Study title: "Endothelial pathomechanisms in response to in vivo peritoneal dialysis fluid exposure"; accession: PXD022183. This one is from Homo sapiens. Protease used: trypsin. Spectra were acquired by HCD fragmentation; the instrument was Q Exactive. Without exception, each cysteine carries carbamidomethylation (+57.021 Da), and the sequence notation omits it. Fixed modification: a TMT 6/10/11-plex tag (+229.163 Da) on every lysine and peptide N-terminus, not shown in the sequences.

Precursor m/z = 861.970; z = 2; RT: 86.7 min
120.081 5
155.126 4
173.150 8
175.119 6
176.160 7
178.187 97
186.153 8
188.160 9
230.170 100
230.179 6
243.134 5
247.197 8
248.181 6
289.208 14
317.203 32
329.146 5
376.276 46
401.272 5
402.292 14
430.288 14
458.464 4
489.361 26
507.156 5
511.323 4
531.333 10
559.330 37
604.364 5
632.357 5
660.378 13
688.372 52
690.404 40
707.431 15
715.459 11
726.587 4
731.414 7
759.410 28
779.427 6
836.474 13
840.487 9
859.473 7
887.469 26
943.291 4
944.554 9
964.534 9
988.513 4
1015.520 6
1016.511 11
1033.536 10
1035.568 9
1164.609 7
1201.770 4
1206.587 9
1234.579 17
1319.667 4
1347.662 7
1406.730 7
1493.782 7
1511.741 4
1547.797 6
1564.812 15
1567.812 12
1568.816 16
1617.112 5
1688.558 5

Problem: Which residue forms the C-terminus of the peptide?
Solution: K, that is, lysine.

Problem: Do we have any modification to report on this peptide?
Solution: Yes. What should be reported: dioxidation on W8.

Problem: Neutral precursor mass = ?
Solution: Neutral mass = 2 × (m/z − 1.00728) = 1721.925 Da.

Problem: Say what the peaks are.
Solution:
ion	m/z
whole tag	230.170
b4+	688.372
y1+	376.276
y3-NH3+	690.404
b3+	559.330
b1+	317.203
b5+	759.410
y2+	489.361
b6+	887.469
b8+	1234.579
y3+	707.431
b2+	430.288
a2+	402.292
a1+	289.208
y4+	836.474
a4+	660.378
b7+	1016.511
a3+	531.333
y5+	964.534
a8+	1206.587
y6+	1035.568
y7+	1164.609
b9+	1347.662
a5+	731.414
y9+	1406.730
a6+	859.473
int(LE)	243.134
int(EAQ)	329.146
a9+	1319.667
a7+	988.513

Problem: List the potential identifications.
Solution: SLEEAQEW[+31.9898]LK, probability 90%

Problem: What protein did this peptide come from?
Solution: Ethylmalonyl-CoA decarboxylase (ECHDC1, Q9NTX5), residues 241 to 250.

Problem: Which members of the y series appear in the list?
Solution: y1, y2, y3, y4, y5, y6, y7 and y9.